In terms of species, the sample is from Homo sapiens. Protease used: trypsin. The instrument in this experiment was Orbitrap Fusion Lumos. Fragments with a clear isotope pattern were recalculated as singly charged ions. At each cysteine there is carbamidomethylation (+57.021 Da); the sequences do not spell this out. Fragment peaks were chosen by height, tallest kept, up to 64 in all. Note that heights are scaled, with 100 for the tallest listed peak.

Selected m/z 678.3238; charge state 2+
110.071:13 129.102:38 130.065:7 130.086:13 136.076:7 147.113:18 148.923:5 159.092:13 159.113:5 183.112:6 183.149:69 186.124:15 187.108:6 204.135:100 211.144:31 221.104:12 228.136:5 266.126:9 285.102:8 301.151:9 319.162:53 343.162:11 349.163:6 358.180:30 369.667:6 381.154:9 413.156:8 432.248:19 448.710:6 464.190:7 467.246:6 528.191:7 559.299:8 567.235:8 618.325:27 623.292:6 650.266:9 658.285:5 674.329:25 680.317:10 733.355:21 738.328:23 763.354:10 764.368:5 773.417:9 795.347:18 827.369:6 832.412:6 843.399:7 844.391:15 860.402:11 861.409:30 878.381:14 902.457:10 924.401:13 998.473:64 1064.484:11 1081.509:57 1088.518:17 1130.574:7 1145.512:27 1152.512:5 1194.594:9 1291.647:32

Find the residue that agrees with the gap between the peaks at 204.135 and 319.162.
A residue mass of 115.027, that of aspartate (D), matches the observed gap of 115.027.

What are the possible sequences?
HQSWWQALDGK
Probability correct: 90%

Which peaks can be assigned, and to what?
  147.11 y1
  204.14 y2
  319.16 y3
  432.25 y4
  266.13 b2
  924.40 b7
  1152.51 b9
  129.10 y1-H2O
  130.09 y1-NH3
  186.12 y2-H2O
  187.11 y2-NH3
  301.15 y3-H2O
  110.07 immonium H
  159.09 immonium W